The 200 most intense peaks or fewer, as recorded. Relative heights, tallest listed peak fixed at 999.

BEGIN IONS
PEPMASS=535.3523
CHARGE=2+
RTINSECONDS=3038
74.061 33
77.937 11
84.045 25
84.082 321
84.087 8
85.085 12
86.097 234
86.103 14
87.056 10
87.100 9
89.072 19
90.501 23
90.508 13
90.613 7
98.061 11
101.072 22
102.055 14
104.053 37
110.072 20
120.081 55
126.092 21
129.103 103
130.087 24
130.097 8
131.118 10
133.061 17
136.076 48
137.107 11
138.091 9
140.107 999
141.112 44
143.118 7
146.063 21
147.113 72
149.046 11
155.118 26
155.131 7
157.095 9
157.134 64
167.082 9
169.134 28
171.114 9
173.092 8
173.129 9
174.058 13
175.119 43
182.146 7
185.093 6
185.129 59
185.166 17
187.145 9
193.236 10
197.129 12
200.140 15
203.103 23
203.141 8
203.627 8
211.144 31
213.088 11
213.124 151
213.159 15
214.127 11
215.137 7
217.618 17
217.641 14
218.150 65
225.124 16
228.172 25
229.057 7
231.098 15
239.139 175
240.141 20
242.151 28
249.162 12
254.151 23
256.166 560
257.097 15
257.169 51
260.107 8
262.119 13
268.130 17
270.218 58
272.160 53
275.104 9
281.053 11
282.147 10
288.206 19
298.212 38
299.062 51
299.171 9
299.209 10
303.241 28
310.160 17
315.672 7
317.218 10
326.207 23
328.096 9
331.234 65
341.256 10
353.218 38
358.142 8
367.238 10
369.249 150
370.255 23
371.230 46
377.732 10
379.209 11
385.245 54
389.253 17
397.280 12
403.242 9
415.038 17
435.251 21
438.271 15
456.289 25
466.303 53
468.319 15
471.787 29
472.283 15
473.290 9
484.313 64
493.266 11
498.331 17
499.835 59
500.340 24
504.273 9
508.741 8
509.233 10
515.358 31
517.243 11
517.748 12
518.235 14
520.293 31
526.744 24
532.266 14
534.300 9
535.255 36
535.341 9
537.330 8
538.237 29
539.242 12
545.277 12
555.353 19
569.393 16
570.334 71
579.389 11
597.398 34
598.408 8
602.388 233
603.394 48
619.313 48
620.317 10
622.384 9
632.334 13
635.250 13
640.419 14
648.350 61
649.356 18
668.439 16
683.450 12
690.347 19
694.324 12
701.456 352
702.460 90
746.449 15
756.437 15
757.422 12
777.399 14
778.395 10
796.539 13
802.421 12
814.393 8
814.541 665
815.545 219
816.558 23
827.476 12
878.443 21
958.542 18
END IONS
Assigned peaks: 147.11 = y1, 218.15 = y2, 331.23 = y3, 515.36 = y4, 602.39 = y5, 701.46 = y6, 814.54 = y7, 499.84 = y8²⁺, 256.17 = b2, 369.25 = b3, 468.32 = b4, 555.35 = b5, 129.10 = y1-H2O, 130.09 = y1-NH3, 200.14 = y2-H2O, 498.33 = y4-NH3, 683.45 = y6-H2O, 239.14 = b2-NH3, 228.17 = a2, 341.26 = a3, 157.13 = int(IA-CO), 185.13 = int(IA), 185.17 = int(LV-CO), 213.16 = int(LV), 254.15 = int(SK(+56.03)-H2O), 270.22 = int(K(+56.03)L-CO), 272.16 = int(SK(+56.03)), 298.21 = int(K(+56.03)L), 353.22 = int(VSK(+56.03)-H2O), 371.23 = int(VSK(+56.03)), 385.25 = int(SK(+56.03)I), 397.28 = int(K(+56.03)LV), 484.31 = int(K(+56.03)LVS), 84.08 = Imm-K-NH3, 86.10 = Imm-L/I, 85.09 = Imm-K-NH3+i, 87.10 = Imm-L/I+i, 240.14 = b2-NH3+i, 257.17 = b2+i, 370.26 = b3+i, 500.34 = y8²⁺+i, 603.39 = y5+i, 702.46 = y6+i, 815.55 = y7+i
Top hit: AK(+56.03)LVSK(+56.03)IAK
Estimated confidence: 0.90
Mods: propionylation on K2 and propionylation on K6
Chemical formula: C50H92N12O13
Monoisotopic mass: 1068.6907 Da
Precursor error: -0.6 ppm
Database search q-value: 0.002
From protein: Proteasome activator complex subunit 3 (PSME3, P61289)
Position in protein: 187-195
Taxon: Homo sapiens

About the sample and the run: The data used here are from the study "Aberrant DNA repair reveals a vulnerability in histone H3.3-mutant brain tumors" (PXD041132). The specimen is from Homo sapiens. Conditions of this sample: strain: U2OS; material: cells (histone gel bands from total extract). The digestion used trypsin. Fragment spectra were generated by HCD and measured on Q Exactive HF.